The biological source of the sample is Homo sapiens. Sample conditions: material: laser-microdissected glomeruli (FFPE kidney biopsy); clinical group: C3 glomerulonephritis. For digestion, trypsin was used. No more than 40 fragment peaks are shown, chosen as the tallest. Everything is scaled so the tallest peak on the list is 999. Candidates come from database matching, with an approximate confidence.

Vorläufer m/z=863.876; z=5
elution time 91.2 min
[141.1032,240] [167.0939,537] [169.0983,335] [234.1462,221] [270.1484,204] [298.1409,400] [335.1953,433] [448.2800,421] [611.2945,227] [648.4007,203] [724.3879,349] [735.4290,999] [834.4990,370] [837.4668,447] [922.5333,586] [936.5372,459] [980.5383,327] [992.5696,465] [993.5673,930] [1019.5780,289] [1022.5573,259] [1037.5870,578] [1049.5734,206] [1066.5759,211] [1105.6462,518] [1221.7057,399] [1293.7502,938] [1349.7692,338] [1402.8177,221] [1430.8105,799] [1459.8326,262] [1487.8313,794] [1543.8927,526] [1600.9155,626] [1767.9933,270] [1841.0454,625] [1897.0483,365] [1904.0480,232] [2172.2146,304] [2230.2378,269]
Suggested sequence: LLSHC(+57.02)LLVTLAAH(+57.02)LPAEFTPAVHASLDKFLASVSTVLTSK
Estimated confidence: very weak
Observed mass: 4314.344 Da
Annotated peaks: 141.1032 -> internal PA-CO; 169.0983 -> internal PA; 234.1462 -> y2; 270.1484 -> internal TPA; 298.1409 -> internal PAE; 335.1953 -> y3; 448.2800 -> y4; 611.2945 -> b5; 648.4007 -> y6; 724.3879 -> b6; 735.4290 -> y7; 834.4990 -> y8; 837.4668 -> b7; 936.5372 -> b8; 992.5696 -> y10; 993.5673 -> y19-NH3++; 1019.5780 -> b9-H2O; 1022.5573 -> b18++; 1037.5870 -> b9; 1105.6462 -> y11; 1221.7057 -> b11; 1767.9933 -> b16; 1897.0483 -> b17; 1904.0480 -> y18